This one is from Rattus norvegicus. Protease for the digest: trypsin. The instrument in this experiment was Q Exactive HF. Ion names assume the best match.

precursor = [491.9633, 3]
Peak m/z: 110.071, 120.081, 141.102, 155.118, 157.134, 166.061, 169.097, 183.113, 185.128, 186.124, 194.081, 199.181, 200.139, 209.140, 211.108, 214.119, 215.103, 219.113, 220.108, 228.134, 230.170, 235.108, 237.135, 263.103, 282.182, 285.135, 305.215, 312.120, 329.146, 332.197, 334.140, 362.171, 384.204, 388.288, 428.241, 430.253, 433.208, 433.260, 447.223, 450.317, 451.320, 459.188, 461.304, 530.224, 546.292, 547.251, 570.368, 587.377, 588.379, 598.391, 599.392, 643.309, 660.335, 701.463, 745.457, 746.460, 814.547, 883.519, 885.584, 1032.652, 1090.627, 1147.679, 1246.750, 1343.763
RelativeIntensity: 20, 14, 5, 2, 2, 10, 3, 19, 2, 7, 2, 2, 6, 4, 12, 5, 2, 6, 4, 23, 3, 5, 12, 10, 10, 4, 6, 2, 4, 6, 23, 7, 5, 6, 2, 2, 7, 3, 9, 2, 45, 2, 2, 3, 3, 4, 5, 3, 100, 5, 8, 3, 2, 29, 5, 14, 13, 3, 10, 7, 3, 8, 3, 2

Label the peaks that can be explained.
588.38 is y2, 451.32 is y1, 701.46 is y3, 228.13 is b2, 334.14 is DFA internal, 110.07 is immonium H, 120.08 is immonium F, 814.55 is y4, 211.11 is b2-NH3, 263.10 is DF internal, 885.58 is y5, 447.22 is DFAL internal, 1147.68 is y7, 186.12 is NV-CO internal, 1032.65 is y6, 362.17 is VDF internal, 433.21 is VDFA internal, 219.11 is FA internal, 332.20 is FAL internal, 305.22 is tag ion, 200.14 is a2, 570.37 is y2-H2O, 214.12 is NV internal, 235.11 is DF-CO internal, 329.15 is NVD internal, 643.31 is b6-NH3, 1246.75 is y8, 215.10 is VD internal, 185.13 is AL internal, 660.34 is b6, 157.13 is AL-CO internal, 1343.76 is y9-NH3

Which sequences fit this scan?
LNVDFALIHK[TMTpro]
ID confidence: very high

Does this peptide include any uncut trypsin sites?
Missed sites: 0.

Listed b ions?
b2 and b6.